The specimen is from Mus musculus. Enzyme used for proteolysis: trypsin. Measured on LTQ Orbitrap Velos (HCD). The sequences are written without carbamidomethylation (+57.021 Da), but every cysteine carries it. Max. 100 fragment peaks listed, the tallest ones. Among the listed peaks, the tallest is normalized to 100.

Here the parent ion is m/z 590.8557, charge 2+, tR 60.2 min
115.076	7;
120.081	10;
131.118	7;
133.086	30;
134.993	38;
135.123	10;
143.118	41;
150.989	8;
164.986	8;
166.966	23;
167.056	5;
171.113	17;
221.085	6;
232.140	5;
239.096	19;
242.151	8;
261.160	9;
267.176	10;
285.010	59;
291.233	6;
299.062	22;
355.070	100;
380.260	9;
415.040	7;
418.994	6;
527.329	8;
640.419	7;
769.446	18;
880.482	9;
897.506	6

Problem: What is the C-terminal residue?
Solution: That is lysine (K).

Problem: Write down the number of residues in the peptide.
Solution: 10 residues long.

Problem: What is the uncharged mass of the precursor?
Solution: Multiplying (m/z − 1.00728) by 2 gives a neutral mass of 1179.697 Da.

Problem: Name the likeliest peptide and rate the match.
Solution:
1) GILQELFLNK[Label:13C(6)] (very strong)

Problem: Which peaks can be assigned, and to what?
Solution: 120.081 [immonium F] | 135.123 [y1-18] | 143.118 [a2] | 171.113 [b2] | 267.176 [y2] | 380.260 [y3] | 527.329 [y4] | 640.419 [y5] | 769.446 [y6] | 880.482 [y7-17] | 897.506 [y7]

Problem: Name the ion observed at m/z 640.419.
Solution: The peak at m/z 640.419 is the ion y5, which here means the last 5 residues (LFLNK), charge 1+.

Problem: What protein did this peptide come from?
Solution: Serine/threonine-protein phosphatase 1 regulatory subunit 10 (Ppp1r10, Q80W00), residues 492 to 501.

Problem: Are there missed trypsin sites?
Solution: There are none.

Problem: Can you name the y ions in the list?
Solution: y2, y3, y4, y5, y6 and y7.